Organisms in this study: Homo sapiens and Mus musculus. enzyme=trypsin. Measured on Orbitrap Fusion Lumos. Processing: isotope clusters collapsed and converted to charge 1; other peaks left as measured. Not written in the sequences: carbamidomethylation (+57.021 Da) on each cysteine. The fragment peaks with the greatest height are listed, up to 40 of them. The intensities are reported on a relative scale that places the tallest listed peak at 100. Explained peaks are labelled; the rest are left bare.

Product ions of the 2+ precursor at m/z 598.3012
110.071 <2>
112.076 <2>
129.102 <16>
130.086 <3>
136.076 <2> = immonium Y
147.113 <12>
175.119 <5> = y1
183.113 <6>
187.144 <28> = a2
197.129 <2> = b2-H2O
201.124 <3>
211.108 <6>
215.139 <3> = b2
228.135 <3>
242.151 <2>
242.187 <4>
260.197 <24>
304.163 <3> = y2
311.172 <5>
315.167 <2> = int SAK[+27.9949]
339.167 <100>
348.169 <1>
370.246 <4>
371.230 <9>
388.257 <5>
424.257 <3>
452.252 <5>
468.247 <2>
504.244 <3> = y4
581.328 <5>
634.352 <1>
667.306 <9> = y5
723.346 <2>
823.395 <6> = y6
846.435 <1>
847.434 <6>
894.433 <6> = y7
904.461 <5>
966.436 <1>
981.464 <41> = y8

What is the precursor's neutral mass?
1194.588 Da, found by subtracting 1.00728 from the m/z and multiplying the difference by 2.

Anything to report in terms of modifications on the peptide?
The answer is yes: formylation on K5.

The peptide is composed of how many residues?
Residue count: 10.

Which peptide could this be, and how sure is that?
TISAK[+27.9949]YAEER
Assignment confidence: 0.90

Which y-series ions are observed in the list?
y1, y2, y4, y5, y6, y7 and y8.

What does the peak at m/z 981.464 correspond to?
The ion y8 accounts for m/z 981.464: the last 8 residues (SAKYAEER), charge 1+.

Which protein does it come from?
Myosin-9 (MYH9, P35579, Homo sapiens), residues 1455 to 1464 (not unique: other genes encoding it, 1).

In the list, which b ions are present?
b2.